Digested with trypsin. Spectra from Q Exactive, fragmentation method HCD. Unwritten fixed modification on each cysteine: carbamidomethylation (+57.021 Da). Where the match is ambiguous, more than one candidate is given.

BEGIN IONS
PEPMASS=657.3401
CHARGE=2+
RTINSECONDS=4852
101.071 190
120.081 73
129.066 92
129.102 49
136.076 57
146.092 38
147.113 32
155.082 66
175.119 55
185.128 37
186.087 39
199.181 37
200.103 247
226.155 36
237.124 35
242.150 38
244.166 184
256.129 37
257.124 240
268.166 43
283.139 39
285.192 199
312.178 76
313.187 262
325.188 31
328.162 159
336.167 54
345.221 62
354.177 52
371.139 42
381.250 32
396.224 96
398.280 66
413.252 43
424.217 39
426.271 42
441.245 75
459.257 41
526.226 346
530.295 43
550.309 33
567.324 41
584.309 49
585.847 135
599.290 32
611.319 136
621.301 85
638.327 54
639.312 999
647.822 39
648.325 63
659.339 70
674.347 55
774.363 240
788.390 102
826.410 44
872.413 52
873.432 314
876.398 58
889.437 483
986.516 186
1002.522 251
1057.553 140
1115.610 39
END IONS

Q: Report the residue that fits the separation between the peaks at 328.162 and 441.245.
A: The separation is 113.083, consistent with leucine or isoleucine (L/I) at residue mass 113.084.

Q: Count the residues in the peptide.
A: 13 residues long.

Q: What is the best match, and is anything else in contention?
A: {"AGQALVDEANTPK": "very high"}

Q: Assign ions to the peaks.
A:
* 101.071 = a_2
* 129.066 = b_2
* 129.102 = y_1-H2O
* 147.113 = y_1
* 226.155 = y_2-H2O
* 244.166 = y_2
* 257.124 = b_3
* 313.187 = QAL internal
* 328.162 = b_4
* 413.252 = a_5
* 424.217 = b_5-NH3
* 441.245 = b_5
* 459.257 = y_4
* 530.295 = y_5
* 584.309 = y_11-H2O(2+)
* 659.339 = y_6
* 774.363 = y_7
* 873.432 = y_8
* 986.516 = y_9
* 1057.553 = y_10

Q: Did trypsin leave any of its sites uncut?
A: Missed cleavages: none.

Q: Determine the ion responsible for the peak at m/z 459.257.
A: Ion y_4 is the peak at m/z 459.257: the last 4 residues (NTPK), charge 1+.

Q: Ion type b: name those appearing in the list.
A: b2, b3, b4 and b5.

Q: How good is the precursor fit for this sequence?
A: Theoretical m/z = 657.3384, thus error = +2.6 ppm.